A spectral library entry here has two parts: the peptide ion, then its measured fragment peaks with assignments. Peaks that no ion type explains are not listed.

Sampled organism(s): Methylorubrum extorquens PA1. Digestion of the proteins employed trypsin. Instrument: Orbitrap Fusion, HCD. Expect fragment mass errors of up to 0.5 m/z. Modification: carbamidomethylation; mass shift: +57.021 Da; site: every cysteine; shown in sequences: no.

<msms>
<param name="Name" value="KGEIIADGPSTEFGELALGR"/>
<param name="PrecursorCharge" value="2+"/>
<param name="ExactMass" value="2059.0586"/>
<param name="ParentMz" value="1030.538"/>
<mz_values>175.19 232.20 400.28 428.33 513.29 541.58 612.30 715.46 727.49 784.38 845.60 862.58 991.56 1021.97 1198.83 1276.67 1277.72 1333.66 1334.66 1448.84 1449.71 1519.79 1520.81 1633.05</mz_values>
<intensity_values>180 131 266 190 389 113 512 86 887 168 89 206 119 325 198 184 147 1000 353 535 97 254 92 433</intensity_values>
<annotation>"y1" "y2" "a4" "b4" "a5" "b5" "b6" "y7" "b7" "b8" "y8-NH3" "y8" "y9" "p-H2O²⁺" "b12" "y12" "y12+i" "y13" "y13+i" "y14" "y14+i" "y15" "y15+i" "y16"</annotation>
</msms>
Chance of being right: 0.99

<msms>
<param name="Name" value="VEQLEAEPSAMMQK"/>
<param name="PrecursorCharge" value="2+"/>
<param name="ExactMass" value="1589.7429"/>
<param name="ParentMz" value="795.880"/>
<mz_values>129.18 147.10 201.15 211.11 229.17 257.30 258.15 275.12 357.07 358.06 406.23 442.16 452.27 470.23 537.21 599.34 608.32 670.43 672.95 695.22 774.38 775.38 792.50 793.47 799.38 903.44 921.45 922.38 992.46 993.58 1103.56 1121.54 1122.54 1234.71 1235.71 1345.71</mz_values>
<intensity_values>70 52 233 91 311 80 148 50 354 104 85 86 42 73 116 80 50 92 409 50 42 58 1000 205 70 88 303 40 516 154 62 315 71 206 76 70</intensity_values>
<annotation>"y1-H2O" "y1" "a2" "b2-H2O" "b2" "y2-H2O" "y2-NH3" "y2" "b3" "b3+i" "y3" "a4" "b4-H2O" "b4" "y4" "b5" "y5" "b6" "y12-H2O²⁺" "y6" "y7-H2O" "y7-NH3" "y7" "y7+i" "b7" "y8-H2O" "y8" "y8+i" "y9" "y9+i" "y10-H2O" "y10" "y10+i" "y11" "y11+i" "y12-NH3"</annotation>
</msms>
Chance of being right: 0.99